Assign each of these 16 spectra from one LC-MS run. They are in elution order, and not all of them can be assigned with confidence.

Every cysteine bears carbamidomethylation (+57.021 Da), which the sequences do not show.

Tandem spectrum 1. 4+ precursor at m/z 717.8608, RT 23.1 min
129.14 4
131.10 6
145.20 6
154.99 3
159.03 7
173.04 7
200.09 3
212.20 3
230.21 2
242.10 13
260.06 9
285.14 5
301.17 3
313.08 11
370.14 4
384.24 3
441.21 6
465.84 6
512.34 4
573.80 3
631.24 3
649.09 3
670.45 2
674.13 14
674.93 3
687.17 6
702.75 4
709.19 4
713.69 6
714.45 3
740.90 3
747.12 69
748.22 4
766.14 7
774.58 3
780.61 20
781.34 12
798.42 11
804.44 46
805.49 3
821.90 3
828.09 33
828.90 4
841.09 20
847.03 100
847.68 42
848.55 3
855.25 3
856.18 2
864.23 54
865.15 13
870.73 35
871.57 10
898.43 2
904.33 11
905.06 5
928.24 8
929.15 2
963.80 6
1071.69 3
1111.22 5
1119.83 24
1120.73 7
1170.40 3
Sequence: none found

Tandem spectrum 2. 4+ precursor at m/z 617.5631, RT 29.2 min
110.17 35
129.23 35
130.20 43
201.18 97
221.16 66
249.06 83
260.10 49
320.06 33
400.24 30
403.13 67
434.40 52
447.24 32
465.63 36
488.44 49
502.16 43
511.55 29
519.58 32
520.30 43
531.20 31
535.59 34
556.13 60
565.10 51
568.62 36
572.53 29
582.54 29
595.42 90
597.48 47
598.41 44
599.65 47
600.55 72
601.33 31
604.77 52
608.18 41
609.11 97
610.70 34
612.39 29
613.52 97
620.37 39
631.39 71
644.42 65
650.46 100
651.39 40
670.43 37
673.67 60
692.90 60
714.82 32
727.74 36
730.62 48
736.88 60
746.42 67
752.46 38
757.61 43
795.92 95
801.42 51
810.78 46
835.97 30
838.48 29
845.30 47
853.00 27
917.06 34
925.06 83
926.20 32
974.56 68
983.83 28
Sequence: no reliable match

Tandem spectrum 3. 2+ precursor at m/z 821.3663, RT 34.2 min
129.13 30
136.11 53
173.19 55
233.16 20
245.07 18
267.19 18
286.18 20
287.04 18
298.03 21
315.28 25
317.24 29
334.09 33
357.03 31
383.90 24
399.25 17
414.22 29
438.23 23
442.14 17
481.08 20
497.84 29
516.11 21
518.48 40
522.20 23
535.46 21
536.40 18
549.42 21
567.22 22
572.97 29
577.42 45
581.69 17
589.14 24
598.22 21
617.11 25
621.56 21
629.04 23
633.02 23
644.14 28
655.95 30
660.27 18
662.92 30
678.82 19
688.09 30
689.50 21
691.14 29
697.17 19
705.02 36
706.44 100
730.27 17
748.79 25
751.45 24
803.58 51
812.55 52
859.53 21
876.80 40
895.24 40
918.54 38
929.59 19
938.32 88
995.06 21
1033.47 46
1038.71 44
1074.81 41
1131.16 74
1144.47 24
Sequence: unidentified

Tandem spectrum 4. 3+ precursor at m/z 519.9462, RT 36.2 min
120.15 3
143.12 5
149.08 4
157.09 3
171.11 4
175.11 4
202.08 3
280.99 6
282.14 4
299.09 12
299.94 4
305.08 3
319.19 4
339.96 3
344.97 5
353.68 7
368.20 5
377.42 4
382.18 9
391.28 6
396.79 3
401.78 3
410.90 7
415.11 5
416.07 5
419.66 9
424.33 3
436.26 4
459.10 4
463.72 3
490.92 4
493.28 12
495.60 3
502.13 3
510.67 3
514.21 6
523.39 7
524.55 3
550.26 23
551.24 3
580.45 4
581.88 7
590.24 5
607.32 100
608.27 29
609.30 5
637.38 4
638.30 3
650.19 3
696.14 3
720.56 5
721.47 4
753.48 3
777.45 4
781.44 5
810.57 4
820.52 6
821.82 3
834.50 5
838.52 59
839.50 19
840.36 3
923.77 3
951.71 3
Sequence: not identified

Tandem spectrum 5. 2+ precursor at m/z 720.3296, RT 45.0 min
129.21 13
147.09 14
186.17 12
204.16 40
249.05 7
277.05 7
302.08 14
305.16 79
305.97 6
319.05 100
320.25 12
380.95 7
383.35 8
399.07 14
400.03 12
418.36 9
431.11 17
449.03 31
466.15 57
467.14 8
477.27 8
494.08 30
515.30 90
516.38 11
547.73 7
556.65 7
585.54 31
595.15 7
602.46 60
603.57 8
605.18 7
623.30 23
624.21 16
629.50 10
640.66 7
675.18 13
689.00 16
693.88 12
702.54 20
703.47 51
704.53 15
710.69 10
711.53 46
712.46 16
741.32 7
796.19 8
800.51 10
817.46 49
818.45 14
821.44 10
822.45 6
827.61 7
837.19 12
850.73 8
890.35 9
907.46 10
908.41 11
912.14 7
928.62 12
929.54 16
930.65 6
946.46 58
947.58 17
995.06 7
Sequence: not identified

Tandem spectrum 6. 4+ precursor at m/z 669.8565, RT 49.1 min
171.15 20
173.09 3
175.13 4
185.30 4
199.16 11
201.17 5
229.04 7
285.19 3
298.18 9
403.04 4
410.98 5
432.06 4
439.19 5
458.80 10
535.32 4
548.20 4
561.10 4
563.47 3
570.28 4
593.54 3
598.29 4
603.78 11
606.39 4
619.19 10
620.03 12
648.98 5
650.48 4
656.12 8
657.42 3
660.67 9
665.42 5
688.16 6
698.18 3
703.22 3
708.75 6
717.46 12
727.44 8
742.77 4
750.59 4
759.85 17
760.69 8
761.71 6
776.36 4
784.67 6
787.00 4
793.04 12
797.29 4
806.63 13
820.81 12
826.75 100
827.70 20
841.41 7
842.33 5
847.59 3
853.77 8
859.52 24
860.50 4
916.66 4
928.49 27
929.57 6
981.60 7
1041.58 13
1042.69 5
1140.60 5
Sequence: not identified

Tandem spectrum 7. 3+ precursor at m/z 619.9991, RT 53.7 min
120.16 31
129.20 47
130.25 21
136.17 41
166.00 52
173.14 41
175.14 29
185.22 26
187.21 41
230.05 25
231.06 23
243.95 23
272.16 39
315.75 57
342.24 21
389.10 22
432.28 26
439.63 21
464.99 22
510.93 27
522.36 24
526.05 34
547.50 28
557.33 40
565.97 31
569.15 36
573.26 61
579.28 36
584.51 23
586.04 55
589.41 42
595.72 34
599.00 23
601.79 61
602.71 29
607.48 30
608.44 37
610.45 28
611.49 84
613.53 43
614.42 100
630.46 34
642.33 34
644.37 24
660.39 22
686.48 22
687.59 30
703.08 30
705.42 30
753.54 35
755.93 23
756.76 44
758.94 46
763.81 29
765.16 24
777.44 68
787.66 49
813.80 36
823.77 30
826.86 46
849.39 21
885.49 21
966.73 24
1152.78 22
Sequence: TLDEGNRILTDALDRR, 0.25
Explained peaks:
175.14 → y1
187.21 → a2
315.75 → y5²⁺ or b6²⁺
557.33 → b10²⁺
630.46 → y5
765.16 → y13²⁺

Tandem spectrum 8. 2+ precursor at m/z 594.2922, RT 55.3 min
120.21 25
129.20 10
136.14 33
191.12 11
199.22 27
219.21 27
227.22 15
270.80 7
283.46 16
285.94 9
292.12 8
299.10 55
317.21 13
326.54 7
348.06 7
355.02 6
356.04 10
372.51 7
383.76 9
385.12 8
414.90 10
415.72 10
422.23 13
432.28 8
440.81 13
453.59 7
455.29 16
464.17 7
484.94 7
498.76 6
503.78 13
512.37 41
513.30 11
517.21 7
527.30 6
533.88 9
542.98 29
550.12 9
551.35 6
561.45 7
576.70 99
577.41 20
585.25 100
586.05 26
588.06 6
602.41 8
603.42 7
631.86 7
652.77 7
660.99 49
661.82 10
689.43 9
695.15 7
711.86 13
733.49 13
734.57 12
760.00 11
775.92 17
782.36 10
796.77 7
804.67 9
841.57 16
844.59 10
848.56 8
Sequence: YYQMGIDGKI, 0.25; YYQMGLDGKI, 0.25
These differ only by I and L, which have the same mass.
Explained peaks for the leading candidate:
299.10 → a2
317.21 → y3
432.28 → y4
455.29 → b3
527.30 → y5-H2O
585.25 → prec-H2O²⁺
602.41 → y6
733.49 → y7

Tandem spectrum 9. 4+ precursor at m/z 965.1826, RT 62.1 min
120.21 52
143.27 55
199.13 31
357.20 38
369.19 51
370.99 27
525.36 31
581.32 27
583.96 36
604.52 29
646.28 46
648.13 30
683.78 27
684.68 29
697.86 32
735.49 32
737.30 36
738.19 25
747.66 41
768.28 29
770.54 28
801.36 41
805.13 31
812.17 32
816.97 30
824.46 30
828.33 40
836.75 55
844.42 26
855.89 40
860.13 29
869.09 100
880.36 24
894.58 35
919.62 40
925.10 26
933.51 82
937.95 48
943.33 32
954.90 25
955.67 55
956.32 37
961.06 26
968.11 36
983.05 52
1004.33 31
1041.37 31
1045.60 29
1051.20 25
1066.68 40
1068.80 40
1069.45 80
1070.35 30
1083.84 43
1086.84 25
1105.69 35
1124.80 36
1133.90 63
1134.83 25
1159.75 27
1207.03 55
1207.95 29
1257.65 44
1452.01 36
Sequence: unknown

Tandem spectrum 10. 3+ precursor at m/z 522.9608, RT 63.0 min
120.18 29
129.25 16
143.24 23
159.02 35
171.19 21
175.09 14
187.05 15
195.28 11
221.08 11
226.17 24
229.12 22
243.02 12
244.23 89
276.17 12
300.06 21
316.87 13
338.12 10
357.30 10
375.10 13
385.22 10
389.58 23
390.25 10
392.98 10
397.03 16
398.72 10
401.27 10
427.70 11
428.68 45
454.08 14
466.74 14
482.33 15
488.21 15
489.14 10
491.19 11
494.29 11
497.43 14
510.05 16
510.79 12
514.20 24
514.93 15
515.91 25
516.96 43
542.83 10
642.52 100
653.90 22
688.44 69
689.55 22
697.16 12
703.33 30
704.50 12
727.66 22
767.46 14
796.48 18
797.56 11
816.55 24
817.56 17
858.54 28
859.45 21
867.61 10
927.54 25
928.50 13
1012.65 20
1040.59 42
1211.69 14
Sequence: IGLPGGRDVDVMIPK, 0.95
Explained peaks:
171.19 → b2
226.17 → y2-H2O
244.23 → y2
357.30 → y3
401.27 → y7²⁺
428.68 → y12³⁺
488.21 → y4
491.19 → b10²⁺
516.96 → prec-H2O³⁺
642.52 → y12²⁺
727.66 → y14²⁺

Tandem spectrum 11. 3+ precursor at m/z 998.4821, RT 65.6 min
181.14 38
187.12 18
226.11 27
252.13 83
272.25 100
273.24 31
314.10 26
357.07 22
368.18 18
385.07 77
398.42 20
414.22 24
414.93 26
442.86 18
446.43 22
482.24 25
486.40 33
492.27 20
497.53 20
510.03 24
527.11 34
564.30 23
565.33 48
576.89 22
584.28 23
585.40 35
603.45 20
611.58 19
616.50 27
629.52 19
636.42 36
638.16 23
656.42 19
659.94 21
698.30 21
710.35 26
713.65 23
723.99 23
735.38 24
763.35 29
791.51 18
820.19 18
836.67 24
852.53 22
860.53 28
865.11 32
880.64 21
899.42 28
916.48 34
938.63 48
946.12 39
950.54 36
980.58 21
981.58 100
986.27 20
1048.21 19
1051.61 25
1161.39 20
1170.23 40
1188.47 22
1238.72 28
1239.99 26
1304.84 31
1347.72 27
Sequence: no reliable match

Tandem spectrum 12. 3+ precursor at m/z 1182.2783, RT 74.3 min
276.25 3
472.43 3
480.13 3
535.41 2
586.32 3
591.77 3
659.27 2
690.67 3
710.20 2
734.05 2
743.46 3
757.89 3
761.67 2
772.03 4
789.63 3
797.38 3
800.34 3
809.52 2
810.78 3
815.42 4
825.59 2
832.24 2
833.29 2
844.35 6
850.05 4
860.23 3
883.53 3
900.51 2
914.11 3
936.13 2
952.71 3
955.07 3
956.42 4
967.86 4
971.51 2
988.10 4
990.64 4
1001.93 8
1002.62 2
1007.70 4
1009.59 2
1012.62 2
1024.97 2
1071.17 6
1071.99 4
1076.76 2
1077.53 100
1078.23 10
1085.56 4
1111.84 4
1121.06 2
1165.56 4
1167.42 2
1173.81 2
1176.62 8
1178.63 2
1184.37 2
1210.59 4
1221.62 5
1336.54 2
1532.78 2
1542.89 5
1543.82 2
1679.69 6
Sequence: no peptide assigned

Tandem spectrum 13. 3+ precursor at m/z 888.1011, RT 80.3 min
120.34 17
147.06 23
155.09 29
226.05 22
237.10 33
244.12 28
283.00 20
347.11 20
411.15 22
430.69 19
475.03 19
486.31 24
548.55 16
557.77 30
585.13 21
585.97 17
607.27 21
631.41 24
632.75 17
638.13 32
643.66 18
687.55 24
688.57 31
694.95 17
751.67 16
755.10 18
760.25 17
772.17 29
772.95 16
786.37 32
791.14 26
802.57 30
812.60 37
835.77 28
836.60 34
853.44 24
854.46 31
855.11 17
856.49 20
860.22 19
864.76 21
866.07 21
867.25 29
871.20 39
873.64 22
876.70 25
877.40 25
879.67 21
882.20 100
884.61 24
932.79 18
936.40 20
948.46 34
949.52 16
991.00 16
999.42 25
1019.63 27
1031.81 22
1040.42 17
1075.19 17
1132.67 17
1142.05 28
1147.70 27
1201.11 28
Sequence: not identified

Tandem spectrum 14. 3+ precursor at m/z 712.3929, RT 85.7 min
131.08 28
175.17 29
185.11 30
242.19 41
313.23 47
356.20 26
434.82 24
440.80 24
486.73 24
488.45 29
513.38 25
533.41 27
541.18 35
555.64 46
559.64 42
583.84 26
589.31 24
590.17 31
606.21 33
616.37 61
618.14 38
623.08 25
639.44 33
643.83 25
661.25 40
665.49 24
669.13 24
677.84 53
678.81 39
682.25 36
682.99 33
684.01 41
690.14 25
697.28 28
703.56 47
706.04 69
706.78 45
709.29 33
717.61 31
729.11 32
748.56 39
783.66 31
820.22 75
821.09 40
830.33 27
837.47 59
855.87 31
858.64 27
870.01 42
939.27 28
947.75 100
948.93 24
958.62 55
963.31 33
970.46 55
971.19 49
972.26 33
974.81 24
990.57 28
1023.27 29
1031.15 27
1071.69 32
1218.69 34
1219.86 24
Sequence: LQALAPDAHFLGALTGEALAR, 0.99
Explained peaks:
175.17 → y1
242.19 → b2
313.23 → b3
589.31 → b11²⁺
616.37 → y6
618.14 → b12²⁺
706.78 → prec-H2O³⁺
717.61 → y7
820.22 → y16²⁺
855.87 → y17²⁺
947.75 → y19²⁺
958.62 → y10
1071.69 → y11
1218.69 → y12
1219.86 → y12 iso1

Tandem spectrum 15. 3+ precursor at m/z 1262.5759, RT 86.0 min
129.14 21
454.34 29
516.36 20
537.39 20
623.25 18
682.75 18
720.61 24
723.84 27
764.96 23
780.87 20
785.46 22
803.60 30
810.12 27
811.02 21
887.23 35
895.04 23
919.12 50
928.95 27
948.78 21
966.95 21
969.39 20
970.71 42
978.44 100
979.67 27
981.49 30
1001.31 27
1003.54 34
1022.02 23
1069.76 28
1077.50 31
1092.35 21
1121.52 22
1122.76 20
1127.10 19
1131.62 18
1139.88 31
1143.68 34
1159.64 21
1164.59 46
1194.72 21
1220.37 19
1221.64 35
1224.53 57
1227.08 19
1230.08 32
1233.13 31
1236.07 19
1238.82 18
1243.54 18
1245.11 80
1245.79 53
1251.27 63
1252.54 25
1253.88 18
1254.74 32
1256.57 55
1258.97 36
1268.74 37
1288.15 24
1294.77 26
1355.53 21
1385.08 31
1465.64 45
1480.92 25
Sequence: no peptide assigned

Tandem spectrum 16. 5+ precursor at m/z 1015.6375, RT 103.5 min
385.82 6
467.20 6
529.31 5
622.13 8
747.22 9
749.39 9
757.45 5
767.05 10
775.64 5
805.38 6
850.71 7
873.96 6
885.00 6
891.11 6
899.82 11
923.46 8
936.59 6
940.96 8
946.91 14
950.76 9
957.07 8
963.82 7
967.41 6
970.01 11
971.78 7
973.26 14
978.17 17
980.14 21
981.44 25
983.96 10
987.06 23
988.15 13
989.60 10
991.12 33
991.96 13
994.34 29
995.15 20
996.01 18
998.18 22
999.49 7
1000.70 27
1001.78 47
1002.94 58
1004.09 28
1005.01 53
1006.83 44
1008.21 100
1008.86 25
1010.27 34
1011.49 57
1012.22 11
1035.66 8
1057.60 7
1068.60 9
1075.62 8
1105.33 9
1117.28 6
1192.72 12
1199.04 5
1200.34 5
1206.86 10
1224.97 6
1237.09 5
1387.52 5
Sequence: unassigned

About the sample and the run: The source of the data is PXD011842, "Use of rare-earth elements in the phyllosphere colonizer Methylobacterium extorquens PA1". Sampled organism(s): Methylorubrum extorquens PA1. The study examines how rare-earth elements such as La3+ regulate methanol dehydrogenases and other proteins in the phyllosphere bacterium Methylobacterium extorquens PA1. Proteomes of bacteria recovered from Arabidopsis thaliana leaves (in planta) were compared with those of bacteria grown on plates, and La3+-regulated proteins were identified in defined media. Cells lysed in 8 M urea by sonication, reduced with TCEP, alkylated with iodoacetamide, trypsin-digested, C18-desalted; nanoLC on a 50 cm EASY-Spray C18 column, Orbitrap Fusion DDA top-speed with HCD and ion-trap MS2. The sample: strain: PA1; material: bacterial cells; setting: in planta (Arabidopsis thaliana phyllosphere). Digestion of the proteins employed trypsin. MS instrument: Orbitrap Fusion | fragmentation: HCD. Expect fragment mass errors of up to 0.5 m/z.